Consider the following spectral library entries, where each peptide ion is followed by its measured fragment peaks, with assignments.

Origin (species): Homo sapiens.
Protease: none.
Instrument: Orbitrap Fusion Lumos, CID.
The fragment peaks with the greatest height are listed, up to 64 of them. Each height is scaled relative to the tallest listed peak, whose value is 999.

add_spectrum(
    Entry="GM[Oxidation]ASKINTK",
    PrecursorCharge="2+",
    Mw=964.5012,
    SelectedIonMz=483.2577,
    peaks=[(151.072, 12), (151.077, 36), (151.083, 134), (151.091, 42), (151.094, 12), (178.256, 78), (178.266, 35), (188.037, 11), (205.064, 34, "b(2)"), (248.160, 15, "y(2)"), (362.203, 44, "y(3)"), (381.229, 42, "y(7)²⁺"), (389.858, 44), (389.883, 22), (393.217, 15), (407.894, 11), (433.741, 52), (434.214, 17), (434.247, 88), (442.252, 105), (451.258, 999, "precursor-CH4SO²⁺"), (451.720, 11), (454.745, 32, "y(8)²⁺"), (461.741, 10), (464.887, 10), (465.246, 34), (465.741, 27), (466.239, 29), (500.844, 29), (501.841, 14), (501.882, 42), (505.369, 10), (540.311, 11, "b(6)-CH4SO"), (603.381, 36, "y(5)"), (604.312, 11, "b(6)"), (672.403, 16, "y(6)-H2O"), (677.339, 15), (690.415, 90, "y(6)"), (718.358, 11, "b(7)"), (721.331, 42), (743.440, 30, "y(7)-H2O"), (761.451, 151, "y(7)"), (819.398, 28, "b(8)")]
)
Match confidence: 99%

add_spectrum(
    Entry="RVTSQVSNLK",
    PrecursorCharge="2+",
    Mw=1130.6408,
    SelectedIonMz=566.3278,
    peaks=[(150.816, 44), (151.079, 85), (151.086, 512), (155.323, 53), (157.911, 43), (178.254, 296), (178.264, 672), (200.138, 46), (202.071, 47), (202.082, 56, "int SN"), (217.004, 49), (260.197, 86, "y(2)"), (270.214, 50), (326.873, 53), (374.236, 68, "y(3)"), (403.695, 220), (405.241, 64), (426.237, 74), (444.249, 80), (461.271, 446, "y(4)"), (484.721, 82), (493.273, 107, "b(9)²⁺"), (497.266, 114), (500.286, 79), (505.274, 84), (516.800, 105), (534.813, 63), (539.730, 67), (540.313, 77), (543.193, 60), (544.320, 102, "a(5)"), (544.944, 73), (548.732, 67), (548.814, 265), (549.300, 187), (549.762, 223), (556.731, 83), (572.315, 216, "b(5)"), (643.389, 282, "a(6)"), (651.965, 63), (671.383, 768, "b(6)"), (758.415, 380, "b(7)"), (775.439, 89, "y(7)"), (807.470, 62), (809.478, 111), (872.458, 999, "b(8)"), (957.547, 251, "a(9)"), (975.549, 72, "y(9)"), (984.492, 63), (985.544, 830, "b(9)"), (1003.552, 179)]
)
Match confidence: 99%